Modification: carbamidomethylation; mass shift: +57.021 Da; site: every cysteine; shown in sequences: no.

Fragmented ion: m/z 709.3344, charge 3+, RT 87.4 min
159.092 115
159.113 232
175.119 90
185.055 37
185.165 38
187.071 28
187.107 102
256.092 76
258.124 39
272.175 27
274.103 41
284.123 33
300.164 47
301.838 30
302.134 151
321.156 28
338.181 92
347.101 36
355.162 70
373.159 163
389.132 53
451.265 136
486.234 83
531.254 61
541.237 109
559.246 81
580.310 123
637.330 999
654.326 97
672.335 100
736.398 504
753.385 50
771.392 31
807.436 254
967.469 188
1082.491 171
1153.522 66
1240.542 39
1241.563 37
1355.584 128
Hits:
1. SVDAWLVDSADCAVGELYR: 0.99
Modified residues: only the fixed ones
Calculated mass: 2124.9786 Da
Precursor error: +1.3 ppm
Intensity explained: 91%
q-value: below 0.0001
Protein match: AAR2 protein (SMACR_02118, A0A8S8ZG97)
Position in protein: 185-203
Precursor neutral mass: 2124.981 Da
Residues the ladder does not order: S1-V2, A4-W5, D8-S9
Peaks accounted for: 159.092 [imm W]; 159.113 [a2]; 175.119 [y1]; 187.071 [int DA]; 187.107 [b2]; 256.092 [int DSA-H2O]; 258.124 [int AW]; 274.103 [int DSA]; 284.123 [b3-H2O]; 302.134 [b3]; 321.156 [y2-NH3]; 338.181 [y2]; 347.101 [int ADC]; 355.162 [b4-H2O]; 389.132 [int DSAD]; 451.265 [y3]; 486.234 [int DAWL]; 531.254 [a5]; 541.237 [b5-H2O]; 559.246 [b5]; 580.310 [y4]; 637.330 [y5]; 654.326 [b6-H2O]; 672.335 [b6]; 736.398 [y6]; 753.385 [b7-H2O]; 807.436 [y7]; 967.469 [y8]; 1082.491 [y9]; 1153.522 [y10]; 1355.584 [y12]

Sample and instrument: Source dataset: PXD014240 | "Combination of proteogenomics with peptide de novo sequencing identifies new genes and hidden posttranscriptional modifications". Species: Sordaria macrospora. The sample: strain: R19027 (wild type); genotype: wild type; genome: PRJNA391581; material: mycelium; time: 7 days; medium: BMM liquid medium; method: trypsin digestion, pH 8. enzyme=trypsin.